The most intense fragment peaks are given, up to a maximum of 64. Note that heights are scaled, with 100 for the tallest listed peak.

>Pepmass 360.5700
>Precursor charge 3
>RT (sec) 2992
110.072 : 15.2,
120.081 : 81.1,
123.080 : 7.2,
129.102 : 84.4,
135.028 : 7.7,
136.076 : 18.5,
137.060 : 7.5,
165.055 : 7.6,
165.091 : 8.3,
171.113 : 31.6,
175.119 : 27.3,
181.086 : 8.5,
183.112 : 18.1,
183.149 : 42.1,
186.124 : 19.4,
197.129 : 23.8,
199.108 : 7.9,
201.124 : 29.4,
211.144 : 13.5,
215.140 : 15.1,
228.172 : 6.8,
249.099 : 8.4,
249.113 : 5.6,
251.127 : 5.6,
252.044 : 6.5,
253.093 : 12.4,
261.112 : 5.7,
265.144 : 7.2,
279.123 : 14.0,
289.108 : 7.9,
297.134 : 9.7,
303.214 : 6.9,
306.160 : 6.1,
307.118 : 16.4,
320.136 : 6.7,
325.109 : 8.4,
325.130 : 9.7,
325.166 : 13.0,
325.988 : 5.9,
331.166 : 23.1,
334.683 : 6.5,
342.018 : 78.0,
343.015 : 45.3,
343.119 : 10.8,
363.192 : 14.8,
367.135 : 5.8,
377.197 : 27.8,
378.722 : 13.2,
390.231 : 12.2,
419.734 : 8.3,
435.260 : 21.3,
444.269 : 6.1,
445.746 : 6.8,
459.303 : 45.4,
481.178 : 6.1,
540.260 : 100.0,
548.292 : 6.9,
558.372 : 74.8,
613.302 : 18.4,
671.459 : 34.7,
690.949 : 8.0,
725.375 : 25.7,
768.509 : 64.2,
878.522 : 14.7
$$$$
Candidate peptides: {"IPTPIVGVKR": 0.99}
PTMs: none
Monoisotopic mass: 1078.6863 Da
Backbone bonds with an ion: 7 of 9
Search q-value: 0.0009
Organism: Homo sapiens
Neutral mass: 1078.688 Da
Matched peaks: 175.119: y1, 183.149: a2, 211.144: b2, 303.214: y2, 459.303: y4, 558.372: y5, 671.459: y6, 768.509: y7

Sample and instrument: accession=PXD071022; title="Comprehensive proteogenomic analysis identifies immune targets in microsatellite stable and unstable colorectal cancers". The sample was obtained from Homo sapiens. Conditions of this sample: material: primary tumor tissue (colon); clinical group: colorectal adenocarcinoma; extract: HLA class I peptides (W6/32 immunoprecipitation). The peptides were analyzed without enzymatic digestion. Spectrometer: Orbitrap Ascend.